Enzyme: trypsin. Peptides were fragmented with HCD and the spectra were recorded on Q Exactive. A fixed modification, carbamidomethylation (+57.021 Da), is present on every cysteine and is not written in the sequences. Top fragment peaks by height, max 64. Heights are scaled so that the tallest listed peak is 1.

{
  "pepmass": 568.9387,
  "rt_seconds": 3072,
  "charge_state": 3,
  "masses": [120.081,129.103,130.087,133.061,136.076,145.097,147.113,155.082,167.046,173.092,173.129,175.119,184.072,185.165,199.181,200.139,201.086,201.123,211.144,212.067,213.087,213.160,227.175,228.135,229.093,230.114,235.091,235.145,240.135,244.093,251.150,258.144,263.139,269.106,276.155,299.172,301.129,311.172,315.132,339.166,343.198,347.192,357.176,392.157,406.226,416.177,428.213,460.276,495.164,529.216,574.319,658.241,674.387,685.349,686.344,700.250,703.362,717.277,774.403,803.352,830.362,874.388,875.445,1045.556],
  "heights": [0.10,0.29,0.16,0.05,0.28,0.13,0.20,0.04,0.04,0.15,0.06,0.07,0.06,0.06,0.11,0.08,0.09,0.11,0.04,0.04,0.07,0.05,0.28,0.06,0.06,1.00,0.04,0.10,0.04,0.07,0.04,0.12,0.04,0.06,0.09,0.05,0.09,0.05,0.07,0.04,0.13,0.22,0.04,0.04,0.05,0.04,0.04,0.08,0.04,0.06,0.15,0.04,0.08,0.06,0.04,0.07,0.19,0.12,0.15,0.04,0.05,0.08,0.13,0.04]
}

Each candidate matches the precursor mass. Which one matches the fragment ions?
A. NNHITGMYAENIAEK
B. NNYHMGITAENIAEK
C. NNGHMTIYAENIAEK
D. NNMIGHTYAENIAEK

NNYHMGITAENIAEK, choice B.

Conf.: 0.99
Fragment matches: 129.103 [y(1)-H2O]; 130.087 [y(1)-NH3]; 136.076 [immonium Y]; 147.113 [y(1)]; 212.067 [b(2)-NH3]; 229.093 [b(2)]; 258.144 [y(2)-H2O]; 276.155 [y(2)]; 299.172 [int. NIA]; 315.132 [int. AEN]; 339.166 [int. ENI-H2O]; 343.198 [int. GITA]; 347.192 [y(3)]; 357.176 [int. ENI]; 392.157 [b(3)]; 416.177 [int. TAEN]; 428.213 [int. AENI]; 460.276 [y(4)]; 529.216 [b(4)]; 574.319 [y(5)]; 685.349 [y(6)-H2O]; 700.250 [b(6)-NH3]; 703.362 [y(6)]; 717.277 [b(6)]; 774.403 [y(7)]; 830.362 [b(7)]; 875.445 [y(8)]; 1045.556 [y(10)]